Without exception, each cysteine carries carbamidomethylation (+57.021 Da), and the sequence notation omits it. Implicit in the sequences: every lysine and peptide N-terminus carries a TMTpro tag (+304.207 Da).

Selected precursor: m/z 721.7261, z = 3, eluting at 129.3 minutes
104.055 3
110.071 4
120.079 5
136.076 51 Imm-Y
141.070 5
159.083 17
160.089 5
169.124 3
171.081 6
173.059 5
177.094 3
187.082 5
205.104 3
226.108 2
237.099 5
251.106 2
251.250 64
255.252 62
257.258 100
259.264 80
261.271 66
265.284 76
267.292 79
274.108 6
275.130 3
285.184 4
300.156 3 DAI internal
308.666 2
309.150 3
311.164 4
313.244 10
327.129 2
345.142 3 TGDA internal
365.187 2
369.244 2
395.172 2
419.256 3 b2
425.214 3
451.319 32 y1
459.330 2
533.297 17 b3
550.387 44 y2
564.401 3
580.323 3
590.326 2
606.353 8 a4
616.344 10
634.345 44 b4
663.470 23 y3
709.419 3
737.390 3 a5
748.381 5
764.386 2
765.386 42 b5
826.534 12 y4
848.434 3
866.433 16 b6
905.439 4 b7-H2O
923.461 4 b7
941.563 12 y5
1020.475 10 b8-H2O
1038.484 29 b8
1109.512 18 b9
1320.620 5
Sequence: GGNTMTGDAIDYLVK, probability 99%
Theoretical neutral mass: 2162.1539 Da
Explained intensity: 36%
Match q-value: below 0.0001
Measured neutral mass: 2162.156 Da

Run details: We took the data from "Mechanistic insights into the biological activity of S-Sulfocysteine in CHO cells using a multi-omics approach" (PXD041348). This sample is of Cricetulus griseus origin. Sample conditions: run type: fraction series; strain: CHO-K1 GS; material: cells; extract: tryptic peptides, high pH reversed-phase fraction; fraction: fraction 3. The peptides come from proteins digested with trypsin. Source instrument: timsTOF Pro.